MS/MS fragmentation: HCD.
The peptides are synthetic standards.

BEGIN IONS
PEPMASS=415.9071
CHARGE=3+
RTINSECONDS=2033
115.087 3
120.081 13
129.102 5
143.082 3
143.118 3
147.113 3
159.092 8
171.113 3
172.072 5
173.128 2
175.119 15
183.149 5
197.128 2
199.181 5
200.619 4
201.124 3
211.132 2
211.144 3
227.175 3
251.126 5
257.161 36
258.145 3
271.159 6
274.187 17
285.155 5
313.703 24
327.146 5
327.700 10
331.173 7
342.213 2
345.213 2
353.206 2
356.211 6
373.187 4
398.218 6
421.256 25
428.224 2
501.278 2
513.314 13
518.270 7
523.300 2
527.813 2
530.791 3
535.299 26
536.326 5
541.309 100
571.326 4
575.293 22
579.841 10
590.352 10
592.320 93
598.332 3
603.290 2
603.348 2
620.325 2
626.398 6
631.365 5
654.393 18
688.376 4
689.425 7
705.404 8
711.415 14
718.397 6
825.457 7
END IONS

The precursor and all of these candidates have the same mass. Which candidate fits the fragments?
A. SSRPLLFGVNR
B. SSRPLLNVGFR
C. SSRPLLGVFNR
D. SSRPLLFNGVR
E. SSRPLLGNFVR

The answer is E, SSRPLLGNFVR. Per candidate, the matched b and y ions number 12 for A, 12 for B, 15 for C, 13 for D and 19 for E.

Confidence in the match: secure
Peak assignments:
y(1)+: 175.119
y(2)+: 274.187
y(3)+: 421.256
y(3)++: 211.132
y(4)+: 535.299
y(5)+: 592.320
y(6)+: 705.404
y(6)++: 353.206
y(9)++: 536.326
y(10)++: 579.841
b(3)+: 331.173
b(4)+: 428.224
b(5)+: 541.309
b(5)++: 271.159
b(6)+: 654.393
b(6)++: 327.700
b(7)+: 711.415
b(7)++: 356.211
b(8)+: 825.457
y(2)-NH3+: 257.161
y(4)-NH3+: 518.270
y(5)-NH3+: 575.293
y(6)-NH3+: 688.376
y(9)-NH3++: 527.813
y(10)-NH3++: 571.326
b(5)-H2O+: 523.300
a(5)+: 513.314
a(6)+: 626.398
int LG-CO: 143.118
int LG: 171.113
int GN: 172.072
int PL-CO: 183.149
int LL-CO: 199.181
int PL: 211.144
int LL: 227.175
int LGN: 285.155
immonium F: 120.081